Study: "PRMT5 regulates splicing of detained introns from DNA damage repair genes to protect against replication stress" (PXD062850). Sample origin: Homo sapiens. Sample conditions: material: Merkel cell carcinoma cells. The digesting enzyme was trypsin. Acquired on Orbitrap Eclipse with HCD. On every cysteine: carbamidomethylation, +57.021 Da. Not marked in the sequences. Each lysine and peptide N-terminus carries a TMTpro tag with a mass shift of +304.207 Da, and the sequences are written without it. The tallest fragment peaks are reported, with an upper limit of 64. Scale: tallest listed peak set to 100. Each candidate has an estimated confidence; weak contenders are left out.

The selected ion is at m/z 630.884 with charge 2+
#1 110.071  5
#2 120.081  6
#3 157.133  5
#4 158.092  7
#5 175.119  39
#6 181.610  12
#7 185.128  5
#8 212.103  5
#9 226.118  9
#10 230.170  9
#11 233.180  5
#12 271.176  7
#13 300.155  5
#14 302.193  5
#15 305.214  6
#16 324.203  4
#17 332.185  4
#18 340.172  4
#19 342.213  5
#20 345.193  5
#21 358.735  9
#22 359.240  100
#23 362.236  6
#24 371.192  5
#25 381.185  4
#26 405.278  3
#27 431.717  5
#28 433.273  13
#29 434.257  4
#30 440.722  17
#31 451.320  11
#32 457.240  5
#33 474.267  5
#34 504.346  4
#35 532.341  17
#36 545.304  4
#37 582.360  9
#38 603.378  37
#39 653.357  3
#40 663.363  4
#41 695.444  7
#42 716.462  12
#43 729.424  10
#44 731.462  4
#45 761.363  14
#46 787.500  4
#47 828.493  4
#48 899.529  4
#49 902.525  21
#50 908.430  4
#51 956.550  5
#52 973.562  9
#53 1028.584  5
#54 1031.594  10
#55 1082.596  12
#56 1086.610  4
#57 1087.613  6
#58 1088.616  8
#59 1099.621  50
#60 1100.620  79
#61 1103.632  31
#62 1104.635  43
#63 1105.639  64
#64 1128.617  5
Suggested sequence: GAVAIADAIR
Probability: 0.99
Modifications: only the fixed ones; Elemental formula: C49[13C]7H98N14[15N]2O16; Intensity explained: 40%; Bonds covered: 9 of 9; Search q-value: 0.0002; Protein: Ran GTPase-activating protein 1 (RANGAP1, P46060); Measured neutral mass: 1259.753 Da; Stretches of unproven order: none
Peak assignments: 359.240: y3; 175.119: y1; 603.378: b4; 902.525: b7; 532.341: b3; 433.273: b2; 716.462: b5; 729.424: y7; 973.562: b8; 271.176: y2-NH3; 158.092: y1-NH3; 305.214: cleaved tag; 362.236: b1; 474.267: y4; 371.192: int. AIAD; 457.240: y4-NH3; 342.213: y3-NH3; 300.155: int. IAD; 899.529: y9; 787.500: b6; 545.304: y5; 828.493: y8; 504.346: a3; 405.278: a2